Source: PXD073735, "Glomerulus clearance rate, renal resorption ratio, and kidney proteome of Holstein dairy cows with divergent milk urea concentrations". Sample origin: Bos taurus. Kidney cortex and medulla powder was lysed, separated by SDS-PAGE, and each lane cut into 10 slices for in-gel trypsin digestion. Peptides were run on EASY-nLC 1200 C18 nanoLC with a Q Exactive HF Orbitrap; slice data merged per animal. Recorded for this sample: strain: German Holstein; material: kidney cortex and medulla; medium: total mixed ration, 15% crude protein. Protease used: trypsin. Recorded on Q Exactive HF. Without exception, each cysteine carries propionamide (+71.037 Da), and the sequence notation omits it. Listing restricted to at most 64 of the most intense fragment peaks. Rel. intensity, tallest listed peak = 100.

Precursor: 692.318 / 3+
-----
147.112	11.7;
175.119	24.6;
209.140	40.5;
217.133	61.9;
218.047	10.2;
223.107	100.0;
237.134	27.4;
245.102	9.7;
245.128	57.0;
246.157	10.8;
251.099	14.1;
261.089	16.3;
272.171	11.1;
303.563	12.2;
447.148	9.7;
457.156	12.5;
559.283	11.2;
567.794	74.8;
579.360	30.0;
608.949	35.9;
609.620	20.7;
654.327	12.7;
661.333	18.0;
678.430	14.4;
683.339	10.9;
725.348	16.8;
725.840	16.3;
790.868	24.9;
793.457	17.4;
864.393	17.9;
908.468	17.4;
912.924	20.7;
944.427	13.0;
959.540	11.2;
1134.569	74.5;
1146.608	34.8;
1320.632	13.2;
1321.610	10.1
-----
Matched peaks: 175.12: y1 +R, 579.36: y4 +YLK, 678.43: y5 +V, 793.46: y6 +D, 908.47: y7 +D, 1134.57: y9 +PE, 567.79: y9 2+, 1320.63: y11 +GE, 725.35: y12 2+ +E, 790.87: y13 2+ +M, 864.39: y14 2+ +F, 912.92: y15 2+ +P, 608.95: y15 3+, 251.10: b2 +SY, 559.28: y9-NH3 2+, 223.11: a2, 217.13: internal PF-CO, 245.13: internal PF, 261.09: internal ME, 457.16: internal PEDD
First choice: SYPFMEGEPEDDVYLKR, firm
Modified residues: none
Chemical formula: C93H135N21O31S
Theoretical neutral mass: 2073.9354 Da
Matched intensity: 69%
Cleavages seen: 11 of 16
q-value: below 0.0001
From protein: Large ribosomal subunit protein uL1m (MRPL1, A6QPQ5)
Species: Bos taurus
Measured neutral mass: 2073.932 Da
Order taken from the database: S1-Y2, G7-E8, P9-E10, Y14-K16